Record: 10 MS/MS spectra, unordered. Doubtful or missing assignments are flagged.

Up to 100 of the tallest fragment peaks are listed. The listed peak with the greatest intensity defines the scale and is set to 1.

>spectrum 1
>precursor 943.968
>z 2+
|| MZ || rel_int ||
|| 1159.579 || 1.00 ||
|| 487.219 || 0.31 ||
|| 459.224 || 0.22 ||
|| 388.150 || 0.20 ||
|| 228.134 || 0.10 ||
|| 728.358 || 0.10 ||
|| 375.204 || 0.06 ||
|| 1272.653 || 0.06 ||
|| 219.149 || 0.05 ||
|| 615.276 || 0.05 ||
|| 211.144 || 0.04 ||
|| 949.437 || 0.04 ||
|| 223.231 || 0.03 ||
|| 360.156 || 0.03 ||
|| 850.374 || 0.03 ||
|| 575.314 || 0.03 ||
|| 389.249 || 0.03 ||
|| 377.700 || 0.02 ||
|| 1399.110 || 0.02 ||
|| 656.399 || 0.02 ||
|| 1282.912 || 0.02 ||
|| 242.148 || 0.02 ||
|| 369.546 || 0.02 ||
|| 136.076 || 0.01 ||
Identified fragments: 211.144 (internal LP), 228.134 (internal VQ), 242.148 (internal QL), 360.156 (a3), 375.204 (internal FVQ), 388.150 (b3), 389.249 (y3), 459.224 (a4), 487.219 (b4), 575.314 (y5), 615.276 (b5), 728.358 (b6), 850.374 (y7), 949.437 (y8), 1159.579 (y10), 1272.653 (y11)
Match: [Gln->pyro-Glu]-QEFVQLPIVC[Carbamidomethyl]DADTLR - confident
Modified residues: cyclisation to pyroglutamate on the N-terminus and carbamidomethylation on C10 | Elemental formula: C83H131N21O27S | Monoisotopic mass: 1885.9244 Da

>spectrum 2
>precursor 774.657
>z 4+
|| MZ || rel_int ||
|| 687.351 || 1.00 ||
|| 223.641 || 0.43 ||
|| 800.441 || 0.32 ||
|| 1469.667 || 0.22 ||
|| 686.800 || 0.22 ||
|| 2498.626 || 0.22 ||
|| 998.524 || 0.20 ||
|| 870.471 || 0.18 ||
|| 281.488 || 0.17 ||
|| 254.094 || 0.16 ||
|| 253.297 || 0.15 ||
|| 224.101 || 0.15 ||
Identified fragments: 687.351 (b6), 800.441 (b7), 870.471 (y7), 998.524 (y9)
Match: KC[Carbamidomethyl]DLGIIANQSEDIVSLLQGAGLDKYFK - possible

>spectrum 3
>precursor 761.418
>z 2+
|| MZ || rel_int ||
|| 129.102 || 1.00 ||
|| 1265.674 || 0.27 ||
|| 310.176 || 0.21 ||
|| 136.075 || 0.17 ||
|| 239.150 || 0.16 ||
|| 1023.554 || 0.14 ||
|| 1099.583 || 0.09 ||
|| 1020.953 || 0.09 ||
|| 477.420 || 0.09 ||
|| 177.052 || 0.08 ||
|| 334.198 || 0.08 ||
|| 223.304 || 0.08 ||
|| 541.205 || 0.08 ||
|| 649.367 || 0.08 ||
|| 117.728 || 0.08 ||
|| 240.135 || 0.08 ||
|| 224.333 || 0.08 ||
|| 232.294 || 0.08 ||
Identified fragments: 129.102 (y1-H2O), 136.075 (imm Y), 239.150 (b2-H2O), 240.135 (b2-NH3), 310.176 (y2), 1023.554 (y9), 1099.583 (b10), 1265.674 (y11)
Match: KQELNTAVTNLYK - probable
Modified residues: none | Elemental formula: C67H112N18O22 | Monoisotopic mass: 1520.8199 Da

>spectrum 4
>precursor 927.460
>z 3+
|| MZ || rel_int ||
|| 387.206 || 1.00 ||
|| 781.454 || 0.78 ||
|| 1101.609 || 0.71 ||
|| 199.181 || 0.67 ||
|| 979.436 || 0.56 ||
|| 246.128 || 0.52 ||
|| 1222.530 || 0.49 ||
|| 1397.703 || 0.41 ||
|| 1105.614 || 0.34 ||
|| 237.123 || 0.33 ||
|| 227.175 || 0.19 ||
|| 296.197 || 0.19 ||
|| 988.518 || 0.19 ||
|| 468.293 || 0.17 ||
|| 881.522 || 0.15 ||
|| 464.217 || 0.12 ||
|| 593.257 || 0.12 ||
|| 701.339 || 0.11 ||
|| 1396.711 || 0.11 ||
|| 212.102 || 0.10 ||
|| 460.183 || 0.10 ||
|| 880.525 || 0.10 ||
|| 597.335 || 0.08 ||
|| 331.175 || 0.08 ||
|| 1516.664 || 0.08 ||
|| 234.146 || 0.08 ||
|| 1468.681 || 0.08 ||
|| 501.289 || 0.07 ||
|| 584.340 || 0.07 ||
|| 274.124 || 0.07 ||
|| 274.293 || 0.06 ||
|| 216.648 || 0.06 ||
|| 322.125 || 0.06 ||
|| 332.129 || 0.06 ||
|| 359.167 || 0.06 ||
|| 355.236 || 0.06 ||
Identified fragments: 212.102 (internal PGG), 359.167 (internal PGGF), 464.217 (y4), 593.257 (y5), 979.436 (y9), 988.518 (b9), 1101.609 (b10), 1222.530 (y11)
Match: KDPFKGMLALPGGFVNEGETVEDAMK - probable
Modified residues: none | Elemental formula: C123H194N30O39S2 | Monoisotopic mass: 2779.3561 Da

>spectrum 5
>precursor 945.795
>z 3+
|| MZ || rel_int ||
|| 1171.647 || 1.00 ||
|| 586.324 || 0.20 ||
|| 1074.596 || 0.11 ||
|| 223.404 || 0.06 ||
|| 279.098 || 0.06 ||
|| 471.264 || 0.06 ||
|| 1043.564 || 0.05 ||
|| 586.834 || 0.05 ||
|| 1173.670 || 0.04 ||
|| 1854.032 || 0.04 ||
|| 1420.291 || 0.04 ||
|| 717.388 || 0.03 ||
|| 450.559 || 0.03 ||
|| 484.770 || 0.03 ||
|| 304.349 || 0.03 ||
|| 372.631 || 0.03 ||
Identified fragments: 279.098 (internal YD), 586.324 (y10++), 717.388 (y6), 1074.596 (y9), 1171.647 (y10)
Match: AGYDFADYC[Carbamidomethyl]FLEVLPPFIDEGIRK - possible

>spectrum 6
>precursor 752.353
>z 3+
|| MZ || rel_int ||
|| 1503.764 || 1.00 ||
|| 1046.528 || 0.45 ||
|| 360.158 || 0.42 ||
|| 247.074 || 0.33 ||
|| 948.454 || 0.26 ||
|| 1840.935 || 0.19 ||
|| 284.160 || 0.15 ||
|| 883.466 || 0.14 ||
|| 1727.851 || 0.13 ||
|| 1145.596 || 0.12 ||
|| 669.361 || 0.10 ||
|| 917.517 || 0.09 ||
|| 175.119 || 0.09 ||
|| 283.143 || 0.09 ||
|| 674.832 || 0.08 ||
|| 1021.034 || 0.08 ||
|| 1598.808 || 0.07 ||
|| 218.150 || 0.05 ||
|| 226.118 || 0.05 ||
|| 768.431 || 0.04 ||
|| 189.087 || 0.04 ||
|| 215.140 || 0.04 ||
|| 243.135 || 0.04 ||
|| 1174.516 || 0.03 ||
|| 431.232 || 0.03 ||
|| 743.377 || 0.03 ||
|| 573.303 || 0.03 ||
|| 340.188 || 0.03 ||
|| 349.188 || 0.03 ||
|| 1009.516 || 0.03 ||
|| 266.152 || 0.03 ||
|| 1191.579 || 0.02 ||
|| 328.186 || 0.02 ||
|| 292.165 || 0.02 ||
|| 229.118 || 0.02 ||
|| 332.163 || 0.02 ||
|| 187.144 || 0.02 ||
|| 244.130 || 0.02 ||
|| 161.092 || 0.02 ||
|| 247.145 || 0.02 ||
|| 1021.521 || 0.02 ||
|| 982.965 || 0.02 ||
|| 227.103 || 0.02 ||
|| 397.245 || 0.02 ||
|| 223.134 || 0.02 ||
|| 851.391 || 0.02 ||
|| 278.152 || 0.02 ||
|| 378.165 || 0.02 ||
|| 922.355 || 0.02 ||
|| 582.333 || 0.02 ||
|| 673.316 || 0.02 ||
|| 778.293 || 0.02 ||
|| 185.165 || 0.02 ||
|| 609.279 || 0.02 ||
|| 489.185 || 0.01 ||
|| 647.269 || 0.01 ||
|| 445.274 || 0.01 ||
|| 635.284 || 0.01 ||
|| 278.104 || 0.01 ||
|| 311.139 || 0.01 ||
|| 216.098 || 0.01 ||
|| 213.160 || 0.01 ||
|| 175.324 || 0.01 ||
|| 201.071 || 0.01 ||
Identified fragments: 278.152 (y2), 292.165 (b2), 332.163 (y3-NH3), 349.188 (y3), 609.279 (y5), 851.391 (y7), 948.454 (y8), 1191.579 (y10)
Match: KYFTEYTMDKPELMEAMK - probable
Modified residues: none | Elemental formula: C101H155N21O31S3 | Monoisotopic mass: 2254.0360 Da

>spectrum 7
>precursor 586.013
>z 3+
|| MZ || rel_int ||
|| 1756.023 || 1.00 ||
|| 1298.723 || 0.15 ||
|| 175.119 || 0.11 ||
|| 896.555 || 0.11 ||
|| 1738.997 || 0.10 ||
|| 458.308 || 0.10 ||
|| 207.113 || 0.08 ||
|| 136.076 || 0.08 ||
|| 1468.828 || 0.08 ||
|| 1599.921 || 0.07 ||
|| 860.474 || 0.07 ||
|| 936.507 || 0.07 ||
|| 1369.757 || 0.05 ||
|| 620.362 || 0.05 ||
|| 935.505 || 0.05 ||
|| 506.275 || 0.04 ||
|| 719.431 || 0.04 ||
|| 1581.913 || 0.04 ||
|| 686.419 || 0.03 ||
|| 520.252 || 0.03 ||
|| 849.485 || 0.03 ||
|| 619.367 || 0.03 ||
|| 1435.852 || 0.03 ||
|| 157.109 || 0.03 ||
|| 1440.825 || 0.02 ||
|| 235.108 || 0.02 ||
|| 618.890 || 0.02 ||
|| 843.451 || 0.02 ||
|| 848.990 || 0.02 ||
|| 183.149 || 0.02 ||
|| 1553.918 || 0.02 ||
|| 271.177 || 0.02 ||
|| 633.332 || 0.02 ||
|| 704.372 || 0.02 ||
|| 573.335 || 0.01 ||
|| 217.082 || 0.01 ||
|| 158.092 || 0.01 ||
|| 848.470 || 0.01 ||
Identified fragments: 136.076 (imm Y), 157.109 (y1-H2O), 158.092 (y1-NH3), 175.119 (y1), 271.177 (y2-NH3), 458.308 (y4), 520.252 (b4), 573.335 (y5), 618.890 (y11++), 633.332 (b5), 686.419 (y6), 704.372 (b6), 843.451 (b7-NH3), 860.474 (b7), 896.555 (y8), 1298.723 (b11), 1369.757 (b12), 1440.825 (a13), 1468.828 (b13), 1553.918 (a14), 1581.913 (b14), 1599.921 (y14), 1756.023 (parent)
Match: RYAELARPILDAVLR - confident
Modified residues: none | Elemental formula: C79H134N24O21 | Monoisotopic mass: 1755.0155 Da

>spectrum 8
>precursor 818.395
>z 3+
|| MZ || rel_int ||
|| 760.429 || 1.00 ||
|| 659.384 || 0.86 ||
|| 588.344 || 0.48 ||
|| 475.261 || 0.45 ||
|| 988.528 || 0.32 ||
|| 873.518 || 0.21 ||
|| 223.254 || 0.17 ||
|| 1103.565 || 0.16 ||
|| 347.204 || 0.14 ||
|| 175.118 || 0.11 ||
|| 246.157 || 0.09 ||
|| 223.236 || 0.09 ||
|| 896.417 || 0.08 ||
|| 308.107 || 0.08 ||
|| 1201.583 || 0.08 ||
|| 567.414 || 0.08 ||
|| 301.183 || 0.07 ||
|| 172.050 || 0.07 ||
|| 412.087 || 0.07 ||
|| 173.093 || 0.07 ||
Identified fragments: 173.093 (internal TA), 175.118 (y1), 246.157 (y2), 347.204 (y3), 475.261 (y4), 588.344 (y5), 659.384 (y6), 760.429 (y7), 873.518 (y8), 896.417 (b10-H2O), 988.528 (y9), 1103.565 (y10)
Match: GIGQQTNGASFASMDDLTALQTAR - probable
Modified residues: none | Elemental formula: C101H165N31O38S | Monoisotopic mass: 2452.1653 Da

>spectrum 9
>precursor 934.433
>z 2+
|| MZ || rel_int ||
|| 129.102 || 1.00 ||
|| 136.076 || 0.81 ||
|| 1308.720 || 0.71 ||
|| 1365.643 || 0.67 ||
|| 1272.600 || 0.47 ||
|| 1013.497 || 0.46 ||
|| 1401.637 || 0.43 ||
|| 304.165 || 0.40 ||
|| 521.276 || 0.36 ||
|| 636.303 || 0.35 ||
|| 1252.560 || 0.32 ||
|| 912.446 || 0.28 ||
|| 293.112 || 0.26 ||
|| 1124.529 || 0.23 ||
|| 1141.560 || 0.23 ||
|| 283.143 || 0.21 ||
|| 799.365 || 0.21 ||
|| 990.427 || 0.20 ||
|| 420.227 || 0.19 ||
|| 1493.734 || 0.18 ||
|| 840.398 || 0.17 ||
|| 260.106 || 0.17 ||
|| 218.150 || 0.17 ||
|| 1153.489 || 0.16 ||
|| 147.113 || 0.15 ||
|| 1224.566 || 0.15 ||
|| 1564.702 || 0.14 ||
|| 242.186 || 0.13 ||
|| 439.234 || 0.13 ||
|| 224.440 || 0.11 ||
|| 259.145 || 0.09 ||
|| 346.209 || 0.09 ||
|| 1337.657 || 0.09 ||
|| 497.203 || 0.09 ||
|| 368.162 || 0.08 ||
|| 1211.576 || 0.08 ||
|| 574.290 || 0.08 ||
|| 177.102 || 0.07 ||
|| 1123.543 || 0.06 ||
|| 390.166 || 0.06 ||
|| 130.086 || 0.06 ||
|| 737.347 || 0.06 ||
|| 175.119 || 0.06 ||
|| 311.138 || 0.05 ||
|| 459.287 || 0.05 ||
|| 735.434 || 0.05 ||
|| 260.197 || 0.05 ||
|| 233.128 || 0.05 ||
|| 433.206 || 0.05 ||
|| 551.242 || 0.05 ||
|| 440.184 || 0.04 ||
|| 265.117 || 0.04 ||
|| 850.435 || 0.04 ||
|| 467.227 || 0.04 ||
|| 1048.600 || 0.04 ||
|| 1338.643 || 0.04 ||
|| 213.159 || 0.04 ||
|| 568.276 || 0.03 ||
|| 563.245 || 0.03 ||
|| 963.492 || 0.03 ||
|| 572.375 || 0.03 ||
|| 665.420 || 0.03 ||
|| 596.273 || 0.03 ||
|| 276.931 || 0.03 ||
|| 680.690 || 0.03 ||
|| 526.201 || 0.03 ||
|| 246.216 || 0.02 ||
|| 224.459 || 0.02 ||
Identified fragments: 129.102 (a2), 130.086 (y1-NH3), 136.076 (imm Y), 147.113 (y1), 242.186 (y2-H2O), 260.106 (internal MQ), 260.197 (y2), 265.117 (internal YE-CO), 283.143 (internal FY-CO), 293.112 (internal YE), 304.165 (b3), 311.138 (internal FY), 368.162 (internal GFY), 420.227 (y3), 439.234 (a4), 440.184 (internal FYE), 467.227 (b4), 497.203 (internal GFYE), 521.276 (y4), 568.276 (a5), 596.273 (b5), 636.303 (y5), 799.365 (y6), 912.446 (y7), 1013.497 (y8), 1123.543 (y9-H2O), 1124.529 (y9-NH3), 1141.560 (y9), 1272.600 (y10), 1401.637 (y11), 1564.702 (y12)
Match: VGFYEMQTLYDTC[Carbamidomethyl]LK - confident
Modified residues: carbamidomethylation on C13 | Elemental formula: C84H126N18O26S2 | Monoisotopic mass: 1866.8532 Da

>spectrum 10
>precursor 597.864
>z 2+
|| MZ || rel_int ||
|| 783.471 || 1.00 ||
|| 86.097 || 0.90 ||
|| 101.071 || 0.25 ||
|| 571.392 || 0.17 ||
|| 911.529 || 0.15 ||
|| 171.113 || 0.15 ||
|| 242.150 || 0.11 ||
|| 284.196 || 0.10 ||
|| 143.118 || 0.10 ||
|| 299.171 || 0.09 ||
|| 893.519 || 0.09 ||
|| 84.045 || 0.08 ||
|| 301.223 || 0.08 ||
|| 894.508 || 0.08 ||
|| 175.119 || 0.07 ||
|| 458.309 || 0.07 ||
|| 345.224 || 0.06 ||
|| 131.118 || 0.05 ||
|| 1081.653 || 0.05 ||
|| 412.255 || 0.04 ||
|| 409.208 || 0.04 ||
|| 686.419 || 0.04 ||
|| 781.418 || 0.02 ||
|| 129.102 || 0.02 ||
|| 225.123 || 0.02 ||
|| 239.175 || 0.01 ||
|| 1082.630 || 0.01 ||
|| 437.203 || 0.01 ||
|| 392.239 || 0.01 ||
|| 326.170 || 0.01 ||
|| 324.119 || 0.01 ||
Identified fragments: 84.045 (imm Q-NH3), 86.097 (imm L/I), 101.071 (imm Q), 143.118 (a2), 171.113 (b2), 175.119 (y1), 242.150 (internal IQ), 284.196 (b3), 299.171 (internal GIQ), 326.170 (internal PDI), 345.224 (y3), 392.239 (y7++), 412.255 (b4), 458.309 (y4), 571.392 (y5), 686.419 (y6), 783.471 (y7), 893.519 (y8-H2O), 894.508 (y8-NH3), 911.529 (y8)
Match: IGIQPDIIAVR - confident
Modified residues: none | Elemental formula: C54H95N15O15 | Monoisotopic mass: 1193.7132 Da

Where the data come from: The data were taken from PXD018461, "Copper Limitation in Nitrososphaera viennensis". Organism(s): Nitrososphaera viennensis EN76. Enzyme: trypsin. Run on Q Exactive Plus. Processing: isotope clusters collapsed and converted to charge 1; other peaks left as measured.